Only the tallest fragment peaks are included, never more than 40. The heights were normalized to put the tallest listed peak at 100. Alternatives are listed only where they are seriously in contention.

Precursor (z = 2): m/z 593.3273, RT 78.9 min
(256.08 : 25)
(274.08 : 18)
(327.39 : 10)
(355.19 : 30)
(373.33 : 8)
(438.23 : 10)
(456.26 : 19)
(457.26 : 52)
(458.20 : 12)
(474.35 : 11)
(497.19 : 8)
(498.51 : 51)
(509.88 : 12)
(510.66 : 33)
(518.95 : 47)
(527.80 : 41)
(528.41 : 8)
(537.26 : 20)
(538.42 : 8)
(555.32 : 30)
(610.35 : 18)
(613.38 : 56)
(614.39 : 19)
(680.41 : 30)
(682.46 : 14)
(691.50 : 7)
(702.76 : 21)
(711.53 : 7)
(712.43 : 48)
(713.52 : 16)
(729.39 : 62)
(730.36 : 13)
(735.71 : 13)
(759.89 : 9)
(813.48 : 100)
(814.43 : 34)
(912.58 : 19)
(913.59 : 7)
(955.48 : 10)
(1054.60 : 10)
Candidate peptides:
1. DGTVTVRPEVL	firm, 99%
Theoretical neutral mass: 1184.6401 Da
Error: -0.0 ppm
Explained intensity: 67%
Bonds covered: 7 of 10
From protein: Threonine synthase (thrc, Q42598)
Protein positions: 377-387
Species: Schizosaccharomyces pombe
Peptide ends: one end was not made by the enzyme
Residues the ladder does not order: D1-T3, P8-E9
Labelled peaks:
457.26,y4
613.38,y5
712.43,y6
813.48,y7
912.58,y8
274.08,b3
373.33,b4
474.35,b5
729.39,b7
955.48,b9
1054.60,b10
527.80,b10 2+
256.08,b3-H2O
355.19,b4-H2O
456.26,b5-H2O
555.32,b6-H2O
711.53,b7-H2O
458.20,y4 isotope
614.39,y5 isotope
713.52,y6 isotope
730.36,b7 isotope
814.43,y7 isotope
913.59,y8 isotope

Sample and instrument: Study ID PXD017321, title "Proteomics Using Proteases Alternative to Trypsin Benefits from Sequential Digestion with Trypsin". Source organism: Schizosaccharomyces pombe OY26. Recorded for this sample: strain: oy26; material: whole cell lysate; extract: in-gel digest with AspN. Digestion of the proteins employed Asp-N. For these measurements the instrument was LTQ Orbitrap Elite and fragmentation was done by CID. Expect fragment mass errors of up to 0.5 m/z.